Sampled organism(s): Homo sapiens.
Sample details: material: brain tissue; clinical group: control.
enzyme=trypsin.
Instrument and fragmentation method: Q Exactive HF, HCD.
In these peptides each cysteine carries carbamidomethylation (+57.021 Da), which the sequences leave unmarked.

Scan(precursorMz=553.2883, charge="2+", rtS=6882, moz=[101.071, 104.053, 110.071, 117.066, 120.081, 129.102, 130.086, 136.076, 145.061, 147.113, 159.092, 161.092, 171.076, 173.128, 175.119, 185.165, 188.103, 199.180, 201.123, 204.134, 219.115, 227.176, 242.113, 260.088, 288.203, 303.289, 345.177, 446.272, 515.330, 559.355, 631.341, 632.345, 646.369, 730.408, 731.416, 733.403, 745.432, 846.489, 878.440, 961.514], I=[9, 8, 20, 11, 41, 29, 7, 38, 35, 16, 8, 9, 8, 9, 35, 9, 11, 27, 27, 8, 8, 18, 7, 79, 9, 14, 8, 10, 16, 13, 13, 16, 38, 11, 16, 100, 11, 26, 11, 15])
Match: SGDLSMNLLR, firm
Mods: none
Elemental formula: C45H80N14O16S
Theoretical neutral mass: 1104.5597 Da
Mass error: +2.1 ppm
Share of listed intensity explained: 56%
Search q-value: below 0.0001
Source protein: SLIT-ROBO Rho GTPase-activating protein 3 (SRGAP3, O43295)
Taxon: Homo sapiens
Measured neutral mass: 1104.562 Da
Peak assignments:
y6: 733.403
b3: 260.088
y5: 646.369
y1: 175.119
b2: 145.061
internal LS: 201.123
internal LL-CO: 199.180
y7: 846.489
internal LL: 227.176
y4: 515.330
y8: 961.514
a2: 117.066
y2: 288.203
internal LS-CO: 173.128
imm. M: 104.053